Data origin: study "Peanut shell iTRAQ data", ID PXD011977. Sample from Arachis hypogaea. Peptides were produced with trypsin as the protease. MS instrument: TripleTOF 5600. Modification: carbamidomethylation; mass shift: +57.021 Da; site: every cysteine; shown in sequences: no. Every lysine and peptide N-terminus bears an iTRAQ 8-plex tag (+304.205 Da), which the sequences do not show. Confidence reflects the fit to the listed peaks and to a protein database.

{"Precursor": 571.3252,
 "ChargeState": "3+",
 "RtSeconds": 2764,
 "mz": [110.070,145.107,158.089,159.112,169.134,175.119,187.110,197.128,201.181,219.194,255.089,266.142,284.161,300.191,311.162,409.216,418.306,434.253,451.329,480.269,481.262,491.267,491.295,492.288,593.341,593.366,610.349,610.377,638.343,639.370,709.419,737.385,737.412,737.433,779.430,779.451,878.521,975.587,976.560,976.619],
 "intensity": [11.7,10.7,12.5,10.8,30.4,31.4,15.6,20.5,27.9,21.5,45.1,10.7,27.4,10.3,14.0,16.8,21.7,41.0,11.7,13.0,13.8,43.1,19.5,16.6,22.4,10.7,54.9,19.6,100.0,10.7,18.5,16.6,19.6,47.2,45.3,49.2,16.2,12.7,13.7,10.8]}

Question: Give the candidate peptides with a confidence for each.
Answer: {"EGFVPVSVIASFR": "99%"}

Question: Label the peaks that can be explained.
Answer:
175.12  y1 +R
409.22  y3 +SF
593.34  y5 +IA
779.45  y7 +SV
878.52  y8 +V
434.25  b1 +E
491.27  b2 +G
638.34  b3 +F
737.41  b4 +V
158.09  y1-NH3
610.35  a3
709.42  a4
169.13  int. VP-CO
197.13  int. VP
284.16  int. PVS
300.19  int. SVI